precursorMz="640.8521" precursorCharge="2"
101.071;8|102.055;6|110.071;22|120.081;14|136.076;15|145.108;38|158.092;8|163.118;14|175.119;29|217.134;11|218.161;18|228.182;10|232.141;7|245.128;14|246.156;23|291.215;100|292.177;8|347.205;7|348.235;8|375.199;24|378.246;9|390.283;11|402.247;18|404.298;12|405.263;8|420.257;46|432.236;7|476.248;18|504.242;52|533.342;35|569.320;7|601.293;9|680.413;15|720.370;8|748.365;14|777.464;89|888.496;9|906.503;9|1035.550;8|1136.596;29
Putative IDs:
* [iTRAQ4plex]-TEEPFIEK[iTRAQ4plex] | confident
Bond coverage: 7 of 7; Protein: Sperm equatorial segment protein 1 (Spesp1, Q9D5A0); Measured neutral mass: 1279.690 Da
Ions assigned:
102.055	Imm-E
120.081	Imm-F
145.108	tag ion
217.134	int PF-CO
218.161	a(1)
245.128	int PF
246.156	b(1)
291.215	y(1)
347.205	a(2)
375.199	b(2)
402.247	y(2)-H2O
420.257	y(2)
476.248	a(3)
504.242	b(3)
533.342	y(3)
601.293	b(4)
680.413	y(4)
720.370	a(5)
748.365	b(5)
777.464	y(5)
888.496	y(6)-H2O
906.503	y(6)
1035.550	y(7)

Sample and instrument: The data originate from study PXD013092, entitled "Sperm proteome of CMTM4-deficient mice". Material from Mus musculus was analysed. Sample conditions: material: sperm; itraq mix: Cmtm4 knockout and wild type. The proteins underwent trypsin digestion. What were the spectra measured on? Q Exactive.